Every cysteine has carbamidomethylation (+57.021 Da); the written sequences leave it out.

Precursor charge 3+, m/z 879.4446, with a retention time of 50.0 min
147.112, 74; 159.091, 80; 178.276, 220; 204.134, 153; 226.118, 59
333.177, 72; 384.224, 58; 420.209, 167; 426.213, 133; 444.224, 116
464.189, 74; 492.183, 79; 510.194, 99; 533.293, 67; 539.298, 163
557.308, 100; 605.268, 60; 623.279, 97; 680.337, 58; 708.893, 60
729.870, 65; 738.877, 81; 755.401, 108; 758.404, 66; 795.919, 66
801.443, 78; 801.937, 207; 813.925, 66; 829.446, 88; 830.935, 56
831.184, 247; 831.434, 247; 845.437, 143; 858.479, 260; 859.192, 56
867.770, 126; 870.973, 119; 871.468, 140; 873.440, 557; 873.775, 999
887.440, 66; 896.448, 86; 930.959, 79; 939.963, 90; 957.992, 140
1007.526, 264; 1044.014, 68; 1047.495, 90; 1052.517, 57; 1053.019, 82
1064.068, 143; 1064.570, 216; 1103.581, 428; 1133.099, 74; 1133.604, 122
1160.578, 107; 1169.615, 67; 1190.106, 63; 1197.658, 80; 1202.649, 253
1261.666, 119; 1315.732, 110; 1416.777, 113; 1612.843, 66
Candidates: {"EQDHLVEEVARAVLSDSPQLSEGK": 0.99}
Monoisotopic mass: 2635.3089 Da | Mass error: +1.1 ppm | Matched intensity: 52% | Cleavages seen: 14 of 23 | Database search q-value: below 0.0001 | From protein: HAUS augmin-like complex subunit 6 (HAUS6, Q7Z4H7) | Taxon: Homo sapiens | Order taken from the database: E1-Q2, E7-V13, S15-D16, P18-Q19
Peak assignments:
| m/z | ion |
|---|---|
| 147.112 | y1 |
| 204.134 | y2 |
| 226.118 | PQ internal |
| 333.177 | y3 |
| 420.209 | y4 |
| 492.183 | b4-H2O |
| 510.194 | b4 |
| 533.293 | y5 |
| 605.268 | b5-H2O |
| 623.279 | b5 |
| 680.337 | b12-H2O++ |
| 729.870 | b13-H2O++ |
| 738.877 | b13++ |
| 755.401 | y21+++ |
| 758.404 | y7 |
| 845.437 | y8 |
| 873.440 | parent-H2O+++ |
| 873.775 | parent-NH3+++ |
| 887.440 | b16-H2O++ |
| 896.448 | b16++ |
| 930.959 | b17-H2O++ |
| 939.963 | b17++ |
| 957.992 | y18++ |
| 1007.526 | y19++ |
| 1044.014 | b19-NH3++ |
| 1047.495 | y10 |
| 1052.517 | b19++ |
| 1053.019 | b19++ isotope |
| 1064.068 | y20++ |
| 1064.570 | y20++ isotope |
| 1160.578 | y11 |
| 1190.106 | y22++ |

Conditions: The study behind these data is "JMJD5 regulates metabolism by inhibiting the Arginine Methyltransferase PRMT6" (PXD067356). The study's record names Homo sapiens and Mus musculus. Sample details: genotype: JMJD5 wild type. Proteolysis: trypsin. For these measurements the instrument was Orbitrap Fusion Lumos and fragmentation was done by HCD.